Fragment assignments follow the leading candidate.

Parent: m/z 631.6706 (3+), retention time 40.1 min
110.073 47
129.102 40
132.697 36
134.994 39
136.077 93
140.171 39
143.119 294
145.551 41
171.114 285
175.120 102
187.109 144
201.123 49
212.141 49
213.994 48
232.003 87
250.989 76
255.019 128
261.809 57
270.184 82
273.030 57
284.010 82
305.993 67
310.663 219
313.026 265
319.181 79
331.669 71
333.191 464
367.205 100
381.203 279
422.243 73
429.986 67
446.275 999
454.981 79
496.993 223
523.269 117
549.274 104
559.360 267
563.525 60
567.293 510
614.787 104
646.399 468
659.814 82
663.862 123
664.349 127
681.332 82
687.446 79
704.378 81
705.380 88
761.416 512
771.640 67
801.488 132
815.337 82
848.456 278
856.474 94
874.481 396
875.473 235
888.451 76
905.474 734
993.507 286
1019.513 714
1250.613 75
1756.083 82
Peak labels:
110.07  imm(H)
143.12  a2
171.11  b2
175.12  y1
201.12  internal SI
333.19  y3
381.20  b8++
422.24  internal PPIN
446.28  y4
523.27  b11++
549.27  b6-H2O
559.36  y5
567.29  b6
646.40  y6
663.86  y13++
664.35  b7
705.38  y14-H2O++
761.42  y7
848.46  y8
856.47  b9-H2O
874.48  b9
888.45  y9-NH3
905.47  y9
1019.51  y10
Rank 1: VAASHTPPINGSDSILGTR, 99%
Chemical formula: C80H133N25O28
Monoisotopic mass: 1891.9752 Da
Intensity explained: 66%
Bond coverage: 13 of 18
Source protein: Transcription factor 12 (TCF12, Q99081)
Protein's organism: Homo sapiens
Precursor neutral mass: 1891.990 Da
Order not fixed by the main ion series: V1-A2, A3-T6, G17-T18

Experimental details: The sample material stems from Homo sapiens. Fragmented by HCD.